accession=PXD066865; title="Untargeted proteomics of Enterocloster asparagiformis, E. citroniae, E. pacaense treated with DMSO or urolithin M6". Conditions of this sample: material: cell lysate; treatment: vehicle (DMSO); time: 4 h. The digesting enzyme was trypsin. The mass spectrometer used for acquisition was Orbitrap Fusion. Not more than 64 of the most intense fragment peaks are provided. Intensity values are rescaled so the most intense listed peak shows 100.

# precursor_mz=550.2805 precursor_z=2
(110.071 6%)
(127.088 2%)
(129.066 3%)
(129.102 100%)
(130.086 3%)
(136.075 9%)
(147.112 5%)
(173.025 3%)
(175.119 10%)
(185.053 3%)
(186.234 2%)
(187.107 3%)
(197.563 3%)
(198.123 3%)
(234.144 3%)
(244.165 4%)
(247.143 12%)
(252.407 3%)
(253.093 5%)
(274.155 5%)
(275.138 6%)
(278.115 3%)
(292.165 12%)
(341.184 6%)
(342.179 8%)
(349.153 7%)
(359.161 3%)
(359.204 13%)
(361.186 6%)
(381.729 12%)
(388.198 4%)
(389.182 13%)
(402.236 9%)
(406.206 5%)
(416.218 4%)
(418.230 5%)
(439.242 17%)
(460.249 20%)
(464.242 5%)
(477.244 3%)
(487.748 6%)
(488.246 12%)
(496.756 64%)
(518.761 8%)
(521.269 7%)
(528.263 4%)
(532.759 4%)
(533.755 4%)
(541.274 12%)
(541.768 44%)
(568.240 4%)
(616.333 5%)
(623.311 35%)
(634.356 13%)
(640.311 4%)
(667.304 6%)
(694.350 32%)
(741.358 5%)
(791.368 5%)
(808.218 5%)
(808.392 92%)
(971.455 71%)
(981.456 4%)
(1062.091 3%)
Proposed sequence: KYNAYTPSR
ID confidence: near certain
Modifications: none
Elemental formula: C49H74N14O15
Theoretical neutral mass: 1098.5458 Da
Intensity explained: 52%
Cleavages seen: 7 of 8
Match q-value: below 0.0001
Residues the ladder does not order: P7-S8
Peak labels: y1 at 175.119 | y3 at 359.204 | y4 at 460.249 | y5 at 623.311 | y6 at 694.350 | y7 at 808.392 | y8 at 971.455 | b2 at 292.165 | b3 at 406.206 | b4 at 477.244 | b5 at 640.311 | b6 at 741.358 | y3-NH3 at 342.179 | y7-NH3 at 791.368 | b2-H2O at 274.155 | b2-NH3 at 275.138 | b3-H2O at 388.198 | b3-NH3 at 389.182 | parent-H2O(2+) at 541.274 | parent-NH3(2+) at 541.768 | int YN at 278.115 | Imm-Y at 136.075